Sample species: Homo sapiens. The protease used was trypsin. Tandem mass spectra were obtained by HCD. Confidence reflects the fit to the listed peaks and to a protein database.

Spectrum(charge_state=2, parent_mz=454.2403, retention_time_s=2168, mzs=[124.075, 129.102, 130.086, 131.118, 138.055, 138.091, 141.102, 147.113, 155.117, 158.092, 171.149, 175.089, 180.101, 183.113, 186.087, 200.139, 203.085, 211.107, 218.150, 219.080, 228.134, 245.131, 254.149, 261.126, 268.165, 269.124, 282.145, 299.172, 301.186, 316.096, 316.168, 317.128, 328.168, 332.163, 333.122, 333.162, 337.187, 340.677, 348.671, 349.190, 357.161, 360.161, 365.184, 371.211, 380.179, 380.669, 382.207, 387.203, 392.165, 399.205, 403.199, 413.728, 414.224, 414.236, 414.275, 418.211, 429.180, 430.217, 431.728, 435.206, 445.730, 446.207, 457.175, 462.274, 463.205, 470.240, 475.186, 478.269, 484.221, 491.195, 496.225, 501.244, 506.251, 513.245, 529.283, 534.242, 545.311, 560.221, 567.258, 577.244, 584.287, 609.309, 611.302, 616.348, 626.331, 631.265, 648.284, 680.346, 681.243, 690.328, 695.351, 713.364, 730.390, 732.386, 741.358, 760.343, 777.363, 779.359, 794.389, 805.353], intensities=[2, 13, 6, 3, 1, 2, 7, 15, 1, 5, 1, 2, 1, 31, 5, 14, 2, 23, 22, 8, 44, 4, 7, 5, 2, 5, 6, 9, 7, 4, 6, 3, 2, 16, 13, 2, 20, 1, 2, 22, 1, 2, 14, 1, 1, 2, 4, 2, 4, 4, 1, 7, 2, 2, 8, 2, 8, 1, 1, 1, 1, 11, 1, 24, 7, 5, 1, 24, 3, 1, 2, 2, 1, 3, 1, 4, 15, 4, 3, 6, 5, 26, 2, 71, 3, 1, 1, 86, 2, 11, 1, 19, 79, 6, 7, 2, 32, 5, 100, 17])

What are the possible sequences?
{"INAM[Oxidation]LMAK": "98%"}

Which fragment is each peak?
y7 794.389; y6 680.346; y7-64 730.390; y6-64 616.348; b2 228.134; y7-17 777.363; y5 609.309; y4 462.274; b2-17 211.107; y2 218.150; y3 349.190; y3-17 332.163; y5-64 545.311; y1 147.113; a2 200.139; internal-NAM[Oxidation] 333.122; y1-18 129.102; b6 690.328; b4 446.207; b3 299.172; b4-17 429.180; internal-AM[Oxidation] 219.080; internal-AM[Oxidation]LM 463.205; y1-17 130.086; b3-17 282.145; internal-LMA 316.168; internal-NA 186.087; internal-M[Oxidation]L 261.126; internal-NA-28 158.092; b4-64 382.207; internal-M[Oxidation]LM 392.165; internal-LM 245.131; b6-64 626.331; internal-MA 203.085; internal-MA-28 175.089; a4 418.211; y6^2 340.677; precursor-17^2 445.730

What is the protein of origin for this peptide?
KH homology domain-containing protein 4 (KHDC4, Q7Z7F0), residues 66 to 73.